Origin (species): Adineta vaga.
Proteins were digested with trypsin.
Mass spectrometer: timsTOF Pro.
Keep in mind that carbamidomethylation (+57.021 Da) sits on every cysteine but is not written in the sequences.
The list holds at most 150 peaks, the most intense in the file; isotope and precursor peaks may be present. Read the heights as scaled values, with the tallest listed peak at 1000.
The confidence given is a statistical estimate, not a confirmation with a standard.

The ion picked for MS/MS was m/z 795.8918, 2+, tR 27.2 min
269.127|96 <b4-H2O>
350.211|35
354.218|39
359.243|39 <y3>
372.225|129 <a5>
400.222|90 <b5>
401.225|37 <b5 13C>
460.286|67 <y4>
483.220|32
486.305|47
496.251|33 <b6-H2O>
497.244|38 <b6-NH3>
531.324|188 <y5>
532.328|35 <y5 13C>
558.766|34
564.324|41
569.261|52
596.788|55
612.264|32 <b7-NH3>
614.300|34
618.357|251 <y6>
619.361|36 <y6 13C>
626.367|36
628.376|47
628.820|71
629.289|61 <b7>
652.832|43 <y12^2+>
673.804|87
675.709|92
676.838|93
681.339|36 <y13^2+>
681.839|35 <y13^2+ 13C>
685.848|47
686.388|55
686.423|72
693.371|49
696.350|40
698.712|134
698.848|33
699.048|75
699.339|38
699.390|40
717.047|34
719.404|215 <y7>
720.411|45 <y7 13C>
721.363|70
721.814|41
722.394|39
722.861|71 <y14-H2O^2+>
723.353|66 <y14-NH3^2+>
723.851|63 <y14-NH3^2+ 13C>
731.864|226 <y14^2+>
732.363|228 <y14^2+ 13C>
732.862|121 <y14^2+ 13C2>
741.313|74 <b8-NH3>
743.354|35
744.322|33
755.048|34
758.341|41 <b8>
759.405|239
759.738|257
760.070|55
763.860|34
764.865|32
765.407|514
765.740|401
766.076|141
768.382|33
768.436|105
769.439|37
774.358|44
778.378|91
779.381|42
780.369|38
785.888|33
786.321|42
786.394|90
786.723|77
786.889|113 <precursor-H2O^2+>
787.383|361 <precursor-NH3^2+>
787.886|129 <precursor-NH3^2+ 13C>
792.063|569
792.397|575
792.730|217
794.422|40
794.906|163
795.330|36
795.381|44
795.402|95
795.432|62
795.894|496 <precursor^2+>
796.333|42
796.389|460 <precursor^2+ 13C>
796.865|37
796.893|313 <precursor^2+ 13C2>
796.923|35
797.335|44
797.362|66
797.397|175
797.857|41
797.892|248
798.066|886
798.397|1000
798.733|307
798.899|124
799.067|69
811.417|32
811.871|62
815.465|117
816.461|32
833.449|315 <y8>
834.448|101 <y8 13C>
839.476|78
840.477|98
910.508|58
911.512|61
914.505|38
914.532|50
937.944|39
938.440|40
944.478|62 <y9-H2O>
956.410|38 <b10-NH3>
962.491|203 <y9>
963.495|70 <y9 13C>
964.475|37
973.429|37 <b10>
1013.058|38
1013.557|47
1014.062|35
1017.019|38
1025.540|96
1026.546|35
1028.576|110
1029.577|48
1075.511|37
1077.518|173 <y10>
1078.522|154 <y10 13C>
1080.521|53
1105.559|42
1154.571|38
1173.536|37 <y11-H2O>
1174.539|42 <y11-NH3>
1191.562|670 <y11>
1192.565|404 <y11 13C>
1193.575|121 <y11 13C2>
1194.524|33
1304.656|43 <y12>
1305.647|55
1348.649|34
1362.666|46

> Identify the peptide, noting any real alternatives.
GATGINDENTSATIAR
ID confidence: 99%

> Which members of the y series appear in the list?
y3, y4, y5, y6, y7, y8, y9, y10, y11, y12, y13 and y14.